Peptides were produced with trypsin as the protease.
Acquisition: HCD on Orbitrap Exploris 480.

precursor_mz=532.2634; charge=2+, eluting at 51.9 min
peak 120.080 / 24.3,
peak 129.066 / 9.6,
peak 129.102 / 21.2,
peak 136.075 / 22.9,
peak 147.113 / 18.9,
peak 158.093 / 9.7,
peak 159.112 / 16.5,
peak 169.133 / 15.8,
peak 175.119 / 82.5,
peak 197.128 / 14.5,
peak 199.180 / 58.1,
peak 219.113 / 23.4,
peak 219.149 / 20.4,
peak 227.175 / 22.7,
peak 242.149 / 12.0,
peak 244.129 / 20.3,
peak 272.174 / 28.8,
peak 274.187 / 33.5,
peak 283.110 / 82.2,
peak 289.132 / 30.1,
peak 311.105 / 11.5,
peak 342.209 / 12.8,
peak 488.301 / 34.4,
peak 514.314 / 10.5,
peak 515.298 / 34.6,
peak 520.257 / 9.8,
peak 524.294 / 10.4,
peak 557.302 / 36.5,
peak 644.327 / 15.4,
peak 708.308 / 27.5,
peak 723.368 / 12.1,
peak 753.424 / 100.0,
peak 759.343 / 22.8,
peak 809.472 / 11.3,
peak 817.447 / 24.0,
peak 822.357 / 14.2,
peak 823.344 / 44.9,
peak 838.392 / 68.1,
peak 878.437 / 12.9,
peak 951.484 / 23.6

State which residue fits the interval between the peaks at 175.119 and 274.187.
With a residue mass of 99.068, valine (V) matches the gap of 99.068.

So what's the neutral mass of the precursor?
1062.512 Da, from (m/z − 1.00728) × 2.

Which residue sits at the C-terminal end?
R (arginine).

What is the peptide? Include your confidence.
M[+15.9949]YPVPADVR
Probability correct: 99%
Other candidates: n/a

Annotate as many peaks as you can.
753.424  y7+
175.119  y1+
283.110  a2+
557.302  y5+
274.187  y2+
136.075  imm Y
311.105  b2+
158.093  y1-NH3+

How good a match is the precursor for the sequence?
The theoretical value, m/z 532.2657, yields a relative error of -4.3 ppm.